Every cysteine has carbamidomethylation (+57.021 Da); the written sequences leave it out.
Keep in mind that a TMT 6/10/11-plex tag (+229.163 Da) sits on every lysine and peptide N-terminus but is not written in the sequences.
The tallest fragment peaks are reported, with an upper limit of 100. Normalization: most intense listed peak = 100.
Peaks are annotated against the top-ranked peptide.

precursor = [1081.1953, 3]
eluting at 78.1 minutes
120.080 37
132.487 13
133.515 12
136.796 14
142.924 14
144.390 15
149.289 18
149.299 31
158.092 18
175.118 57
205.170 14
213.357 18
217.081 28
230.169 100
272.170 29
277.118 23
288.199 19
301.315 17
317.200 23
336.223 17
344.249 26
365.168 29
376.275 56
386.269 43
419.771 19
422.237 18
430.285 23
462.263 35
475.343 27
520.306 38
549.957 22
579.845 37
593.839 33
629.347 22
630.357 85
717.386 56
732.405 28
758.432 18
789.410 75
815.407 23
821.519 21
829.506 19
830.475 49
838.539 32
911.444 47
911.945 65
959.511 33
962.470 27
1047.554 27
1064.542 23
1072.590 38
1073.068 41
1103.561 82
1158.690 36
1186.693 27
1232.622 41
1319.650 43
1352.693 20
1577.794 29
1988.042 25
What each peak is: 175.118 y1+; 288.199 y2+; 462.263 y4+; 630.357 y6+; 717.386 y7+; 830.475 y8+; 959.511 y9+; 1103.561 y11+; 1232.622 y12+; 1319.650 y13+; 386.269 b1+; 838.539 b5+; 419.771 b5++; 520.306 b8++; 1186.693 b9+; 593.839 b9++; 1577.794 b12+; 789.410 b12++; 911.444 b14++; 158.092 y1-NH3+; 821.519 b5-NH3+; 217.081 int DT; 277.118 int FE; 120.080 imm(F); 230.169 tag ion; 911.945 b14++ M+1
Proposed peptide: RPLLEGSGFFEDEDTSEGSELSPASSLR (confidence 99%)
Modified residues: only the fixed ones; Precursor mass error: +0.5 ppm; Cleavages seen: 16 of 27; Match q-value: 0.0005; From protein: Pecanex-like protein 3 (Pcnx3, Q8VI59); Location: 410-437; Taxon: Mus musculus; Measured neutral mass: 3240.564 Da

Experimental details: The study covers Homo sapiens and Mus musculus. The sample: method: TMT isobaric labelling, high pH reversed-phase fractionation, nanoLC-MS/MS DDA; fraction: fraction 10. The proteins were cleaved with trypsin. The peptide ions were fragmented by HCD.